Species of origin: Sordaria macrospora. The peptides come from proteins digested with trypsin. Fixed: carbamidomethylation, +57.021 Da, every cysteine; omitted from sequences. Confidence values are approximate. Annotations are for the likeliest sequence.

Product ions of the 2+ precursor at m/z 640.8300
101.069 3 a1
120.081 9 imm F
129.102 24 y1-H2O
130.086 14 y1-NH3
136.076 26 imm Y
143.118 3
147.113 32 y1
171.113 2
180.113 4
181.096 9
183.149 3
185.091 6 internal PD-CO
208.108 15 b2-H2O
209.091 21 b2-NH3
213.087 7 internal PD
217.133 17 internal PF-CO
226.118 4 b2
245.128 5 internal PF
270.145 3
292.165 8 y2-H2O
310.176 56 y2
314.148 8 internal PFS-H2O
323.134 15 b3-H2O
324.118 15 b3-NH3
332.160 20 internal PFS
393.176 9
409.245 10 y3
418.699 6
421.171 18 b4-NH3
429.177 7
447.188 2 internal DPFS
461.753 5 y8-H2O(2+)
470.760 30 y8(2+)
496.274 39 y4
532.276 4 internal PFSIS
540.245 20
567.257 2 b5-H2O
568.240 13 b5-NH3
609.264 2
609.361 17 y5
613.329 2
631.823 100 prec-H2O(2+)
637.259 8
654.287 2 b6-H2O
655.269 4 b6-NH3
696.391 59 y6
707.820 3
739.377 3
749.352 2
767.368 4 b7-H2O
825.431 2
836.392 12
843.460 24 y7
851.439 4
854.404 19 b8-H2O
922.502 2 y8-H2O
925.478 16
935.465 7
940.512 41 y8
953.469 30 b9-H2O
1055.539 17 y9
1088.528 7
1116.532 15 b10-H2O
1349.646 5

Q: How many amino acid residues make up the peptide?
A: A total of 11 residues.

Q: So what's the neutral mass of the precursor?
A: 1279.645 Da. Working: subtract the proton mass 1.00728 from the m/z, then multiply by 2.

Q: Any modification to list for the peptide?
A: No, nothing to report.

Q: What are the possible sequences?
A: QPDPFSISVYK
ID confidence: 0.99

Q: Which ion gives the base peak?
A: Ion prec-H2O(2+) is the peak at m/z 631.823: the whole peptide after loss of water.

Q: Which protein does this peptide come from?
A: UBL3-like ubiquitin domain-containing protein (SMACR_07174, A0A8S8ZSX8), residues 154 to 164.

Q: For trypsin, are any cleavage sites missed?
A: Count: 0.